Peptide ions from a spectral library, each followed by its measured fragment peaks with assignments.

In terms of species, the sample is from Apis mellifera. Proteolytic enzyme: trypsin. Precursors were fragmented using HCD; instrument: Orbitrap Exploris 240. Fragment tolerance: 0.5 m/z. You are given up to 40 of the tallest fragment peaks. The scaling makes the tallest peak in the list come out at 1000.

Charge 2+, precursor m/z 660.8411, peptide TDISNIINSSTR
185.25 : 1000
1109.59 : 660
677.45 : 583 "y6"
175.22 : 412 "y1"
1110.56 : 409
217.19 : 406 "b2"
637.39 : 391
120.15 : 371
991.66 : 361 "y9"
752.40 : 358
136.13 : 336
245.16 : 319
129.13 : 317
213.22 : 313
216.13 : 261
328.24 : 246
865.54 : 241
564.31 : 234 "y5"
171.16 : 230
215.20 : 230
904.57 : 219 "y8"
790.57 : 215 "y7"
992.57 : 213 "y9 13C"
199.14 : 209 "b2-H2O"
201.21 : 199
147.20 : 194
330.22 : 177 "b3"
159.16 : 176
678.31 : 169 "y6 13C"
189.15 : 168 "a2"
994.55 : 165
243.26 : 164
202.16 : 156
130.17 : 153
450.28 : 151 "y4"
486.30 : 150
230.22 : 143
186.25 : 142
229.21 : 142
197.19 : 141
Match probability: 0.99

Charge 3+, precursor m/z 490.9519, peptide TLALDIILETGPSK
187.22 : 1000 "a2"
215.19 : 651 "b2"
201.16 : 647
300.20 : 563
331.29 : 559 "y3"
731.44 : 529 "y7"
183.22 : 522
388.26 : 514 "y4"
473.22 : 457
618.31 : 433 "y6"
185.21 : 420
514.34 : 413 "b5"
129.17 : 394 "y1-H2O"
235.15 : 382
286.20 : 365 "b3"
166.18 : 337
136.23 : 333
619.32 : 325
169.15 : 325
244.19 : 325
147.24 : 324 "y1"
389.18 : 324
243.19 : 318
496.31 : 317 "b5-H2O"
413.24 : 316
229.17 : 311
199.22 : 309
157.19 : 307
197.17 : 296 "b2-H2O"
191.19 : 295
251.18 : 289
732.42 : 284 "y7 13C"
130.17 : 281
302.23 : 278
600.34 : 270 "y6-H2O"
455.24 : 270
278.26 : 268
472.30 : 265 "y5-NH3"
123.23 : 264
245.19 : 260
Match probability: 0.99

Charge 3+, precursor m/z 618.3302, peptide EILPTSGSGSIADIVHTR
215.23 : 1000 "a2"
243.20 : 518 "b2"
811.52 : 438 "y7"
740.51 : 316 "y6"
171.22 : 310
512.38 : 296 "y4"
413.26 : 293 "y3"
625.42 : 254 "y5"
183.20 : 227
199.17 : 226
812.48 : 223 "y7 13C"
1299.83 : 181 "y13"
197.22 : 178
276.23 : 152 "y2"
228.17 : 151
924.57 : 150 "y8"
175.18 : 147 "y1"
318.25 : 145
157.22 : 130 "y1-H2O"
340.21 : 130
216.25 : 130
225.20 : 126 "b2-H2O"
1068.69 : 122 "y10"
244.23 : 118
211.20 : 116
181.15 : 115
268.25 : 111
201.17 : 110
159.19 : 109
1300.79 : 109 "y13 13C"
414.29 : 104 "y3 13C"
1212.75 : 104 "y12"
185.19 : 100
626.42 : 99 "y5 13C"
741.47 : 98 "y6 13C"
513.35 : 97 "y4 13C"
227.18 : 97 "b4++"
229.21 : 94
556.27 : 91
1011.60 : 87 "y9"
Match probability: 0.99

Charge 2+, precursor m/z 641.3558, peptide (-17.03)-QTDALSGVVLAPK
244.30 : 1000 "y2"
399.22 : 870 "b4"
136.20 : 792
120.20 : 728
328.18 : 720 "b3"
770.59 : 474 "y8"
371.21 : 420 "a4"
315.25 : 406 "y3"
428.34 : 387 "y4"
129.20 : 375 "y1-H2O"
227.21 : 360 "y2-NH3"
242.22 : 354
183.25 : 327
199.18 : 326
527.36 : 315 "y5"
147.22 : 297 "y1"
235.20 : 297
195.17 : 294 "b2-H2O"
310.28 : 286 "b3-H2O"
486.40 : 273
130.12 : 270
185.20 : 269 "a2"
771.48 : 268 "y8 13C"
213.19 : 266 "b2"
343.25 : 252
201.18 : 245
169.14 : 244
159.19 : 239
226.27 : 237 "y2-H2O"
355.22 : 237
175.17 : 224
187.17 : 215
211.21 : 210
245.28 : 209
456.32 : 204
177.21 : 204
243.23 : 203
197.21 : 200
683.50 : 198 "y7"
623.38 : 194
Match probability: 0.99